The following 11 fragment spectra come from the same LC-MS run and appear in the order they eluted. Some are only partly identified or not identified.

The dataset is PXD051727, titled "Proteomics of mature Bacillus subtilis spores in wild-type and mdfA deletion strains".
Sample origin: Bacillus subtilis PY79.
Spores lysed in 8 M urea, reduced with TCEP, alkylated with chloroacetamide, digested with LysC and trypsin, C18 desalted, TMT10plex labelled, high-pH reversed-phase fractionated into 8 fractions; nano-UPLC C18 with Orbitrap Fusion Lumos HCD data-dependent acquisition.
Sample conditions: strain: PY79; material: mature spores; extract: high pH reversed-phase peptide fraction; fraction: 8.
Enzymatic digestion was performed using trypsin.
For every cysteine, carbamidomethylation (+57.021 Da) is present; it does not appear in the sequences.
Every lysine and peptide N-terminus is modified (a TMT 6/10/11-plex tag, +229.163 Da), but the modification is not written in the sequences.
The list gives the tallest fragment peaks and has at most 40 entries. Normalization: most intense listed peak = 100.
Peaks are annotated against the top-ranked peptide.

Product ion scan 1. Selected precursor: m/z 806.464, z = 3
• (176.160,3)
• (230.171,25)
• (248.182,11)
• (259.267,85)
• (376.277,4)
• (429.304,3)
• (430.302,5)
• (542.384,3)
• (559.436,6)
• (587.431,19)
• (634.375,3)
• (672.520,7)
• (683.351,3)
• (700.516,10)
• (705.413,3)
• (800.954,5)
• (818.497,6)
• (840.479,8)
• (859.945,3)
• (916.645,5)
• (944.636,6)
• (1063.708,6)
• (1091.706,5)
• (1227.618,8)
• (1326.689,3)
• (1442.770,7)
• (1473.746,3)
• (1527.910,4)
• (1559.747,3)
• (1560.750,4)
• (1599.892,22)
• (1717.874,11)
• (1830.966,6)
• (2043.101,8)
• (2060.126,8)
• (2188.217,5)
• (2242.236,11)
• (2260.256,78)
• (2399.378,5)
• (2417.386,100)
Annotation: y1 at 376.28; y4 at 634.38; y5 at 705.41; y6 at 818.50; y11 at 1227.62; y12 at 1326.69; y13 at 1473.75; y15 at 1717.87; y16 at 1830.97; b1 at 587.43; b2 at 700.52; b4 at 944.64; b5 at 1091.71; b11 at 1599.89; a1 at 559.44; a2 at 672.52; a4 at 916.65; a5 at 1063.71; parent at 2417.39; whole tag at 230.17
Rank 1: KIPFFVGGSADLAGSNK + a sodium ion in place of a proton (+21.982 Da) (site open)
Certainty: good, 90%

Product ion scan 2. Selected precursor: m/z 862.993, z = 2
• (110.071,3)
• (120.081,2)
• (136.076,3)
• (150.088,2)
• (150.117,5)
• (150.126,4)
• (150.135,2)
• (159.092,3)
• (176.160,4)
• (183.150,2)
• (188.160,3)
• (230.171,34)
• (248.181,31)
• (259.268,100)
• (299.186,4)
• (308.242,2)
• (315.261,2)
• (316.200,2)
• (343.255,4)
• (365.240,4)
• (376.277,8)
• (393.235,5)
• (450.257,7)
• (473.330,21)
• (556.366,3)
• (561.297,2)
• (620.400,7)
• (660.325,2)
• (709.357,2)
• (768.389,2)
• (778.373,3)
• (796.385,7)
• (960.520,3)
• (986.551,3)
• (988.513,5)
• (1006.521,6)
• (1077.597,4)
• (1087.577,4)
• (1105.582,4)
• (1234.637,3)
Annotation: y1 at 376.28; y2 at 473.33; y3 at 620.40; b1 at 393.24; b2 at 450.26; b4 at 709.36; b5 at 796.39; b7 at 1006.52; b8 at 1105.58; b5-H2O at 778.37; b7-H2O at 988.51; b8-H2O at 1087.58; a1 at 365.24; a5 at 768.39; a8 at 1077.60; immonium F at 120.08; immonium Y at 136.08; immonium W at 159.09; whole tag at 230.17
Rank 1: YGW(ox)GSPLVFPK
Certainty: fair, 75%

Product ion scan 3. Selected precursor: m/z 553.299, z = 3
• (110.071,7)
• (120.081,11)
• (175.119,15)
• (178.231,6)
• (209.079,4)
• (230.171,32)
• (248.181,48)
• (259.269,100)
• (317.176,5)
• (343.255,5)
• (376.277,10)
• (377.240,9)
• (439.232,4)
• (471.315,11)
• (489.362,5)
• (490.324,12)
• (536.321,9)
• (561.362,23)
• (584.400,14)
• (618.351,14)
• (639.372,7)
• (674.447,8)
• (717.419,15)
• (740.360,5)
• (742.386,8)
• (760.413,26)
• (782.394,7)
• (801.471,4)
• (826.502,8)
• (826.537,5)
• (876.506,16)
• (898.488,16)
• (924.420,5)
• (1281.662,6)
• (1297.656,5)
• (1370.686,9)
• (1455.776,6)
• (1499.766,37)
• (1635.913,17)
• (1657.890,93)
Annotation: y1 at 175.12; y6 at 760.41; y11 at 1281.66; b1 at 377.24; b2 at 490.32; b3 at 561.36; b4 at 674.45; b6 at 898.49; b10 at 1370.69; parent at 1657.89; immonium F at 120.08; whole tag at 230.17
Rank 1: FLALSDQTWGLR with a sodium ion in place of a proton (+21.982 Da); the site is not settled
Certainty: good, 90%

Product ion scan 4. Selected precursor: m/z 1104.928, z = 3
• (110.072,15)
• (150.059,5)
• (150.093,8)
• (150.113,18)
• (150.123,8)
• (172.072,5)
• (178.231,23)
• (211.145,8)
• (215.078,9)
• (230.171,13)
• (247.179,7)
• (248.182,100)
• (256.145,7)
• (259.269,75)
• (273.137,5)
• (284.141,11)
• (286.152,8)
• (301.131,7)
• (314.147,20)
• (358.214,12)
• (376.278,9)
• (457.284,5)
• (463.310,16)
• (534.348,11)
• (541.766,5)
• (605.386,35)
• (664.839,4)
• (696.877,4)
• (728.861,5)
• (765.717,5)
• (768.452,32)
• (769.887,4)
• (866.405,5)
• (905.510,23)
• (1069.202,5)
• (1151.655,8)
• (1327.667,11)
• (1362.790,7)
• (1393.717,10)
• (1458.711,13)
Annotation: y1 at 376.28; y2 at 463.31; y3 at 534.35; y4 at 605.39; y5 at 768.45; y6 at 905.51; y8 at 1151.66; internal PLF at 358.21; internal PLFV at 457.28; immonium H at 110.07; whole tag at 230.17
Rank 1: GNVIN(deam)MSSVHERIPWPLFVHYAASK with an M+1 precursor
Certainty: tentative, 40%
Close rivals: GN(deam)VINMSSVHERIPWPLFVHYAASK with an M+1 precursor (speculative, 35%); GNVINMSSVHERIPWPLFVHYAASK with an M+2 precursor (speculative, 10%)

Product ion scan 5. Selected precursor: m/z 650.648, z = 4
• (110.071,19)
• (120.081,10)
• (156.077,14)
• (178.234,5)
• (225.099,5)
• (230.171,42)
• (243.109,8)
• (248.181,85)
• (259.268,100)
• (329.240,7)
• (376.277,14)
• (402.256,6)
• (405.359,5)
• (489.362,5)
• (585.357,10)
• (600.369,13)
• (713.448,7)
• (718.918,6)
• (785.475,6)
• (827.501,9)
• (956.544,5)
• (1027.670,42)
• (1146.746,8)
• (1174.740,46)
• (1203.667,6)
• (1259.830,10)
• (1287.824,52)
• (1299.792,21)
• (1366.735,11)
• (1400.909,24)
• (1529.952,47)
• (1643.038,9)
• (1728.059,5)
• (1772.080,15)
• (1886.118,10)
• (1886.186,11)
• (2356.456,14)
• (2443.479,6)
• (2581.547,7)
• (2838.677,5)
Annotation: y1 at 156.08; y2 at 243.11; y3 at 600.37; y4 at 713.45; y5 at 827.50; y6 at 956.54; b1 at 329.24; b5 at 1027.67; b6 at 1174.74; b7 at 1287.82; b8 at 1400.91; b9 at 1529.95; b10 at 1643.04; b11 at 1772.08; b12 at 1886.12; b14 at 2356.46; b15 at 2443.48; y2-H2O at 225.10; a6 at 1146.75; a7 at 1259.83; parent^2+ at 1299.79; immonium H at 110.07; immonium F at 120.08; whole tag at 230.17
Rank 1: VLNNKFLIELENLKSH with an M+1 precursor
Certainty: firm, 99%

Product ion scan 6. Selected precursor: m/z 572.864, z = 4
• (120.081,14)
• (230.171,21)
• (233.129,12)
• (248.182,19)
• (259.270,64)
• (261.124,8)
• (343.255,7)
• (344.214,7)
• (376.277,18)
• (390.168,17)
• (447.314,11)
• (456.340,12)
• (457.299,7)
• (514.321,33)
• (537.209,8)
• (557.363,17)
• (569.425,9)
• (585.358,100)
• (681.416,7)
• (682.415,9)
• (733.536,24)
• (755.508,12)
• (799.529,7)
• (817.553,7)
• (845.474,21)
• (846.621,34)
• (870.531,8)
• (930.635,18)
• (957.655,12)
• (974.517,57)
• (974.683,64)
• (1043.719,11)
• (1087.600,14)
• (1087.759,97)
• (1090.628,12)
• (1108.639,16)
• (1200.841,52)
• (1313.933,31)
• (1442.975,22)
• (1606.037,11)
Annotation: y1 at 376.28; y2 at 733.54; y3 at 846.62; y4 at 974.68; y5 at 1087.76; y6 at 1200.84; y7 at 1313.93; y8 at 1442.98; y9 at 1606.04; b1 at 344.21; b2 at 457.30; b3 at 514.32; b4 at 585.36; b5 at 682.42; b6 at 845.47; b7 at 974.52; b8 at 1087.60; y4-NH3 at 957.66; a4 at 557.36; internal PY-CO at 233.13; internal PY at 261.12; internal PYE at 390.17; whole tag at 230.17
Rank 1: NLGAPYELLLQIKK with an M+1 precursor
Certainty: firm, 99%

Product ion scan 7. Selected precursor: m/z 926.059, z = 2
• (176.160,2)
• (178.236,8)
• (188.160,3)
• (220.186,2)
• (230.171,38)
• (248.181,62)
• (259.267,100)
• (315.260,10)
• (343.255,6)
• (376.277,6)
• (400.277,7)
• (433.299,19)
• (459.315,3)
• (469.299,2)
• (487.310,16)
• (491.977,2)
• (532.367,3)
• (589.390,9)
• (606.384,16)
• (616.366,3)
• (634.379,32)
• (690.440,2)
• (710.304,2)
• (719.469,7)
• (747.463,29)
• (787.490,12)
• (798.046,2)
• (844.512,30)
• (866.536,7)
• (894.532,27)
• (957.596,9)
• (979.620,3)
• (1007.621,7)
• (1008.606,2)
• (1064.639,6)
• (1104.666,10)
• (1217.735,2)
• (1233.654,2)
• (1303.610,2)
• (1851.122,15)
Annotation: y1 at 376.28; y2 at 433.30; y3 at 532.37; y4 at 589.39; y5 at 690.44; y6 at 787.49; y7 at 844.51; y8 at 957.60; y9 at 1104.67; b1 at 343.26; b2 at 400.28; b3 at 487.31; b4 at 634.38; b5 at 747.46; b6 at 894.53; b7 at 1007.62; b8 at 1064.64; b3-H2O at 469.30; b4-H2O at 616.37; a1 at 315.26; a3 at 459.32; a4 at 606.38; a5 at 719.47; a6 at 866.54; a7 at 979.62; parent at 1851.12; whole tag at 230.17
Rank 1: IGSFIFLGPTGVGK
Certainty: firm, 99%

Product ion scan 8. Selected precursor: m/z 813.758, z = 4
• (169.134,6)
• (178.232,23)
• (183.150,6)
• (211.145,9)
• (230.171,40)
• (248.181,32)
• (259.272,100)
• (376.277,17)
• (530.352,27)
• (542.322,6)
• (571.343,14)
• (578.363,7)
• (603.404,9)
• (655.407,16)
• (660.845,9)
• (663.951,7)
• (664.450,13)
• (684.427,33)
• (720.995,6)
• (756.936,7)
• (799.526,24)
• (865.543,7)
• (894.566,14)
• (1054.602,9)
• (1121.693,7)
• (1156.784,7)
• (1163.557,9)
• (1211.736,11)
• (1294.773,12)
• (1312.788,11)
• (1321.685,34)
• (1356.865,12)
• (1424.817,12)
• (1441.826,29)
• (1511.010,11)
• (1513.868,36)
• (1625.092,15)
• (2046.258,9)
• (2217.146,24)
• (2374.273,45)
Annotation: y1 at 376.28; y4 at 603.40; y6 at 799.53; y7 at 1156.78; y9^2+ at 663.95; y11 at 1511.01; b9 at 1211.74; b10 at 1312.79; b11 at 1441.83; b12^2+ at 756.94; b10-H2O at 1294.77; whole tag at 230.17; y9^2+ iso1 at 664.45
Rank 1: RIVVLTNEGTEALLALGIKPVGAVK with an M+3 precursor
Certainty: good, 90%

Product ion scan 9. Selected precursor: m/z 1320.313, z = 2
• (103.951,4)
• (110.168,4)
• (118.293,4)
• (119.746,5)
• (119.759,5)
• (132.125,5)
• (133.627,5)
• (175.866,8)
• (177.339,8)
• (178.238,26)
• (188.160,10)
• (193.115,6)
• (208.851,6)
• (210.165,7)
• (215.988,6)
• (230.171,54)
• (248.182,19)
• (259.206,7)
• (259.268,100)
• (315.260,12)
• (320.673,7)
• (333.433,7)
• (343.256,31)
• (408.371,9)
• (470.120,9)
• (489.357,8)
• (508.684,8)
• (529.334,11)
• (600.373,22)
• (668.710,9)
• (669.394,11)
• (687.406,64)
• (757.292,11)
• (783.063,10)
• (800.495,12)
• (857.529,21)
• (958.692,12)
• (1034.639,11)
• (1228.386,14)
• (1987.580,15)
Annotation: y6 at 857.53; b1 at 343.26; b2 at 529.33; b3 at 600.37; b4 at 687.41; b5 at 800.50; b4-H2O at 669.39; a1 at 315.26; whole tag at 230.17
Rank 1: IWASIPVSIDLKPIAEAK with an M+1 precursor
Certainty: good, 85%

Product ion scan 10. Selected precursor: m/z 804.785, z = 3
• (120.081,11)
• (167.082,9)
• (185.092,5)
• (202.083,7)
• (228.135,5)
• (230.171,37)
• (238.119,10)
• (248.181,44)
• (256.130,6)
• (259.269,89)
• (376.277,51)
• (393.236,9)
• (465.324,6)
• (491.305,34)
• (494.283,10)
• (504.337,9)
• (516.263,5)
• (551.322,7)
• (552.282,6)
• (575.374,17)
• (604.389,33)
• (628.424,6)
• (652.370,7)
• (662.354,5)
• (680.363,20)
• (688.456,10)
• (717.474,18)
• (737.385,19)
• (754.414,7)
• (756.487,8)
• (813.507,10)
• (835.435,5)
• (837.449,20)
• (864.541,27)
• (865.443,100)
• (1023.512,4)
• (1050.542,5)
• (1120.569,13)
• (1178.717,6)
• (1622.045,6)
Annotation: y1 at 376.28; y2 at 491.31; y3 at 604.39; y4 at 717.47; y5 at 864.54; b1 at 393.24; b2 at 494.28; b3 at 680.36; b4 at 737.39; b5 at 865.44; b8 at 1120.57; b3-H2O at 662.35; a3 at 652.37; a5 at 837.45; internal PS-H2O at 167.08; internal PS at 185.09; internal SN at 202.08; internal NI at 228.14; internal PSA-H2O at 238.12; internal PSA at 256.13; immonium F at 120.08; whole tag at 230.17
Rank 1: YTWGQPSALSNIFLIDK with an M+1 precursor
Certainty: firm, 99%

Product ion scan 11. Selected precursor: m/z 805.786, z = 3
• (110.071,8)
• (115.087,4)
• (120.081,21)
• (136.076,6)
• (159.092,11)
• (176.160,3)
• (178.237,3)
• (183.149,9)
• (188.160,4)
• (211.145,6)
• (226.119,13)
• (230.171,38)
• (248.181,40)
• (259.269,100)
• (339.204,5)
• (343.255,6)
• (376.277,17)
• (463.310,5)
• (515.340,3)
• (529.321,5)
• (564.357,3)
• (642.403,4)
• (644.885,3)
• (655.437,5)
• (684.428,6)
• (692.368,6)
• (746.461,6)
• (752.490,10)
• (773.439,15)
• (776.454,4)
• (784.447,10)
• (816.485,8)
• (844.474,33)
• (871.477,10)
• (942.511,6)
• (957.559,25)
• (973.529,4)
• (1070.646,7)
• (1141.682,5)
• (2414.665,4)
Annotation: y1 at 376.28; y2 at 463.31; y3 at 564.36; y5 at 784.45; y6 at 871.48; y7 at 942.51; b7 at 773.44; b8 at 844.47; b9 at 957.56; b10 at 1070.65; b11 at 1141.68; a8 at 816.49; immonium F at 120.08; immonium Y at 136.08; whole tag at 230.17
Rank 1: VAGTSAGAIIAAFIASGYTSK with an M+1 precursor
Certainty: good, 90%